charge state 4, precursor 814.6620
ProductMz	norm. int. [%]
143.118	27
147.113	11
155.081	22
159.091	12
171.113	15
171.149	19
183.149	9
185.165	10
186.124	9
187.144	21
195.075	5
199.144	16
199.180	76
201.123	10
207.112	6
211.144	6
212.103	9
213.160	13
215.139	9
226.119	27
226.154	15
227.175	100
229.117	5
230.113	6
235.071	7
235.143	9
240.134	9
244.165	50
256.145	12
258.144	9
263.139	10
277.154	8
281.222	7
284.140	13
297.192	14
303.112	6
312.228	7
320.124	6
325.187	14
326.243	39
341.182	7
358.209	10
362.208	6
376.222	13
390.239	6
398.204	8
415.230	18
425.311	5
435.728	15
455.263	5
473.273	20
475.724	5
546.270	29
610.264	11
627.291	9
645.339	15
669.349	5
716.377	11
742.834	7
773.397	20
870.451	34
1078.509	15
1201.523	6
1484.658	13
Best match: LLVVYPWTQRFFDSFGDLSNPGAVMGNPK [90%]
Calculated mass: 3254.6223 Da; Mass error: -1.0 ppm; Share of listed intensity explained: 78%; Bond coverage: 13 of 28; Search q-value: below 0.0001; Species: Equus caballus
Fragment annotation: 143.118 = int AV-28, 147.113 = y1, 155.081 = int PG, 159.091 = imm. W, 171.113 = int AV, 171.149 = int VV-28, 185.165 = int LV-28, 199.144 = int VV, 199.180 = a2, 201.123 = int LS, 212.103 = int NP, 213.160 = int LV, 226.119 = int PGA, 226.154 = y2-18, 227.175 = b2, 229.117 = int DL, 230.113 = int TQ, 235.143 = int VY-28, 244.165 = y2, 256.145 = int PW-28, 263.139 = int VY, 284.140 = int PW, 303.112 = int MGN, 312.228 = int LVV, 320.124 = int FGD, 325.187 = int PGAV, 326.243 = b3, 341.182 = y3-17, 358.209 = y3, 362.208 = int VVY, 398.204 = y4-17, 415.230 = y4, 425.311 = b4, 435.728 = y9(2+), 546.270 = y5, 645.339 = y6, 669.349 = int PWTQR, 716.377 = y7, 773.397 = y8, 870.451 = y9, 1078.509 = y20(2+)

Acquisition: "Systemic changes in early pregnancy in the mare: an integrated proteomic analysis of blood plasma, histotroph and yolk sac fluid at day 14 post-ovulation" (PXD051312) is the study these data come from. Sample species: Equus caballus. The study examines systemic proteome changes in early equine pregnancy by comparing blood plasma from pregnant and non-pregnant Thoroughbred mares at day 14 after ovulation. Plasma results were aligned with proteomes of uterine fluid (histotroph) and conceptus yolk sac fluid from 14-day pregnant mares. Plasma lysed in Na2CO3 with inhibitors, sonicated, urea/thiourea denatured, reduced (DTT), alkylated (iodoacetamide), Lys-C/trypsin digested, lipids precipitated with formic acid, desalted; processed in batches of 12; LC-MS/MS on Orbitrap (Exactive Plus / Exploris 480). The peptides result from digestion with trypsin. Fragmentation = HCD.